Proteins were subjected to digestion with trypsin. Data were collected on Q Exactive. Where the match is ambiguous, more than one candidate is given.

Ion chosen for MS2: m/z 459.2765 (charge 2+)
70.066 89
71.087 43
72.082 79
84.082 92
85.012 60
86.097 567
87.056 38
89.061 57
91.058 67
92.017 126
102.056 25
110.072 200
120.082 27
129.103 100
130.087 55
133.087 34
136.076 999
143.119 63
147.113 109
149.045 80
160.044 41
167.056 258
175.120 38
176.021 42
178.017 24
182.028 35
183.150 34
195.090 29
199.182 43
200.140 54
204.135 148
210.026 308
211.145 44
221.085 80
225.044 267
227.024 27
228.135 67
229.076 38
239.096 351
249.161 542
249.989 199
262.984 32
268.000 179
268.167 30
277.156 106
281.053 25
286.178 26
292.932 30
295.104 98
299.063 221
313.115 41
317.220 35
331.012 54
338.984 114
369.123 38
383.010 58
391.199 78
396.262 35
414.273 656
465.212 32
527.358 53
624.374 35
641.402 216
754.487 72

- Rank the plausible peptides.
  YLNIPLGK (98%)

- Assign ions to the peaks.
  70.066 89 immonium P
71.087 43 n/a
72.082 79 n/a
84.082 92 immonium K-NH3
85.012 60 n/a
86.097 567 immonium L/I
87.056 38 immonium N
89.061 57 n/a
91.058 67 n/a
92.017 126 n/a
102.056 25 n/a
110.072 200 n/a
120.082 27 n/a
129.103 100 y(1)-H2O
130.087 55 y(1)-NH3
133.087 34 n/a
136.076 999 immonium Y
143.119 63 n/a
147.113 109 y(1)
149.045 80 n/a
160.044 41 n/a
167.056 258 n/a
175.120 38 n/a
176.021 42 n/a
178.017 24 n/a
182.028 35 n/a
183.150 34 int(IP-CO)
195.090 29 n/a
199.182 43 n/a
200.140 54 int(LN-CO)
204.135 148 y(2)
210.026 308 n/a
211.145 44 int(IP)
221.085 80 n/a
225.044 267 n/a
227.024 27 n/a
228.135 67 int(LN)
229.076 38 n/a
239.096 351 n/a
249.161 542 a(2)
249.989 199 n/a
262.984 32 n/a
268.000 179 n/a
268.167 30 int(PLG)
277.156 106 b(2)
281.053 25 n/a
286.178 26 n/a
292.932 30 n/a
295.104 98 n/a
299.063 221 n/a
313.115 41 n/a
317.220 35 y(3)
331.012 54 n/a
338.984 114 n/a
369.123 38 n/a
383.010 58 n/a
391.199 78 b(3)
396.262 35 y(4)-H2O
414.273 656 y(4)
465.212 32 n/a
527.358 53 y(5)
624.374 35 y(6)-NH3
641.402 216 y(6)
754.487 72 y(7)

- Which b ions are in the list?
  b2 and b3.